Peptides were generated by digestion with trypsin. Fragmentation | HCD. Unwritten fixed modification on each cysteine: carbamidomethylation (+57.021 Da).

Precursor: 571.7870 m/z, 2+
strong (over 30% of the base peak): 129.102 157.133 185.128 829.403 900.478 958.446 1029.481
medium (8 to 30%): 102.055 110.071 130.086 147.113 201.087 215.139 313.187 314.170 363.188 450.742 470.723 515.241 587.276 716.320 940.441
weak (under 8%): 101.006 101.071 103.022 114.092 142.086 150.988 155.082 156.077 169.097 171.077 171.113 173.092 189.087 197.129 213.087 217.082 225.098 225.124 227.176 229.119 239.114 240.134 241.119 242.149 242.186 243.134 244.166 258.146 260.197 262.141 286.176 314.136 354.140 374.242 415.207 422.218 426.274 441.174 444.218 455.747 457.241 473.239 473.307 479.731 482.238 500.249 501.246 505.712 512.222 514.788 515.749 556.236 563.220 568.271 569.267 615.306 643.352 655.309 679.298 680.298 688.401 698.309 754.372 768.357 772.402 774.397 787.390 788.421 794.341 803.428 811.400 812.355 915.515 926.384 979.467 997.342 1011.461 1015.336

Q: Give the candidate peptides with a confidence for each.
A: IAELESHTDK (0.99)

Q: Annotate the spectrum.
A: 129.102: y1-H2O; 185.128: b2; 157.133: a2; 1029.481: y9; 958.446: y8; 829.403: y7; 147.113: y1; 716.320: y6; 314.170: b3; 587.276: y5; 110.071: immonium H; 470.723: y8-H2O++; 201.087: internal-AE; 940.441: y8-H2O; 130.086: y1-NH3; 102.055: immonium E; 515.241: y9++; 363.188: y3; 215.139: internal-EL-CO; 189.087: internal-ES-CO; 698.309: y6-H2O; 500.249: y4; 1011.461: y9-H2O; 173.092: internal-AE-CO; 225.098: internal-SH; 479.731: y8++; 262.141: y2; 217.082: internal-ES; 482.238: y4-H2O; 225.124: internal-EL-H2O; 243.134: internal-EL; 415.207: y7++; 569.267: y5-H2O; 811.400: y7-H2O; 239.114: internal-HT; 441.174: internal-SHTD; 354.140: internal-ESH; 286.176: a3